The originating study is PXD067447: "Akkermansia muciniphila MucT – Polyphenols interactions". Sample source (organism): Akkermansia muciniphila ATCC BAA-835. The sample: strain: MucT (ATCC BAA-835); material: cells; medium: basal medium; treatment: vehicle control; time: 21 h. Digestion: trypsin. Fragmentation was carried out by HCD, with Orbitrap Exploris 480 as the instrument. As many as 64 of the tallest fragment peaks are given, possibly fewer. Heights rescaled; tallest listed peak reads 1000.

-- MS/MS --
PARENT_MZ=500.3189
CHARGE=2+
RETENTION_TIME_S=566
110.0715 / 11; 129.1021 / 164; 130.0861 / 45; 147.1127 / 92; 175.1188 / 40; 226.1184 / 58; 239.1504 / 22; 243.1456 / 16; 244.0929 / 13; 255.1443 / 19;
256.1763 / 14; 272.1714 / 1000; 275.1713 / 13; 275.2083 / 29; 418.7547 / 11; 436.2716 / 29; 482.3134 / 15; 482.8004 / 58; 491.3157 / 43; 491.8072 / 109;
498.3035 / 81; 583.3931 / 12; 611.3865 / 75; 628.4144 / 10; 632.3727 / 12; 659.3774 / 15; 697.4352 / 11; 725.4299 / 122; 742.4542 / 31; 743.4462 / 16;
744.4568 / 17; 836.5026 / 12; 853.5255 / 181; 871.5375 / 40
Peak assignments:
129.1021: y1-18
130.0861: y1-17
147.1127: y1
239.1504: b2-17
256.1763: b2
275.2083: y2
418.7547: b7-17^2
491.3157: prec-18^2
491.8072: prec-17^2
498.3035: b4
583.3931: a5
611.3865: b5
697.4352: a6
725.4299: b6
744.4568: y6
836.5026: b7-17
853.5255: b7
Assignment: VRIEINKK
How sure: very strong
PTMs: none
Monoisotopic mass: 998.6237 Da
Precursor error: -0.4 ppm
Intensity explained: 43%
Backbone bonds with an ion: 5 of 7
Source protein: Glycoside hydrolase family 31 (Amuc_1008, B2UQU9)
Residues: 125-132
Protein's organism: Akkermansia muciniphila
Precursor neutral mass: 998.623 Da
Residues whose order the peaks leave open: V1-R2, I3-E4